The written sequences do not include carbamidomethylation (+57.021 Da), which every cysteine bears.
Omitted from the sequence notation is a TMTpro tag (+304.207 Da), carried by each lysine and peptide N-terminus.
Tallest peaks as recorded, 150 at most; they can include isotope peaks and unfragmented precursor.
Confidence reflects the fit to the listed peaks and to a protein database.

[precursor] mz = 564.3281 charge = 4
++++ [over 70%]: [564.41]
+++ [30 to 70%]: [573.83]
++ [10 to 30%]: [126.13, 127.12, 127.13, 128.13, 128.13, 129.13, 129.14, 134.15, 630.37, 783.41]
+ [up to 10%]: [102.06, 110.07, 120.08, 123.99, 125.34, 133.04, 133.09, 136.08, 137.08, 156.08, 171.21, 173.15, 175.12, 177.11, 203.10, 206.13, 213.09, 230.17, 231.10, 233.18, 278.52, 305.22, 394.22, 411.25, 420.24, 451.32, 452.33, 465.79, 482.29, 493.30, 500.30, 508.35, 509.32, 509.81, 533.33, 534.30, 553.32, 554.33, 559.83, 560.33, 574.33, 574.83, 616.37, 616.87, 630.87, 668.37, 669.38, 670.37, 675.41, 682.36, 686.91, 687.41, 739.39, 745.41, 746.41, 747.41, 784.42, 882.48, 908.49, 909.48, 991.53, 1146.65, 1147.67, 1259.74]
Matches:
- RQEVISELLVTEAAHVR (prob. 99%)
Chemical formula: C92[13C]7H169N27[15N]2O30 | Theoretical neutral mass: 2253.2766 Da | Precursor mass error: +3.0 ppm | Precursor neutral mass: 2253.283 Da
Fragment matches:
* 102.06 = imm(E)
* 110.07 = imm(H)
* 126.13 = tag reporter
* 127.12 = tag reporter
* 127.13 = tag reporter
* 128.13 = tag reporter
* 128.13 = tag reporter
* 129.13 = tag reporter
* 129.14 = tag reporter
* 134.15 = tag reporter
* 175.12 = y1
* 206.13 = y3++
* 305.22 = tag ion
* 394.22 = y3-NH3
* 411.25 = y3
* 465.79 = b5++
* 482.29 = y4
* 500.30 = b6-H2O++
* 553.32 = y5
* 554.33 = y5 13C
* 559.83 = p-H2O++++
* 573.83 = b7++
* 574.33 = b7++ 13C
* 574.83 = b7++ 13C2
* 630.37 = b8++
* 630.87 = b8++ 13C
* 682.36 = y6
* 686.91 = b9++
* 687.41 = b9++ 13C
* 783.41 = y7
* 784.42 = y7 13C
* 882.48 = y8
* 1146.65 = b7
* 1259.74 = b8

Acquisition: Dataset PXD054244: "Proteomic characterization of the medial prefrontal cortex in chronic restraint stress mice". The sample derives from Mus musculus. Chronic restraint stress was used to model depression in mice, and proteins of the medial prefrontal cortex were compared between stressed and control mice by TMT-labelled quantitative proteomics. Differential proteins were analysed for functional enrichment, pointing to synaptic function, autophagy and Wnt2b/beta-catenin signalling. Conditions of this sample: material: medial prefrontal cortex. Digested with trypsin. Tandem mass spectra were obtained on Orbitrap Fusion Lumos.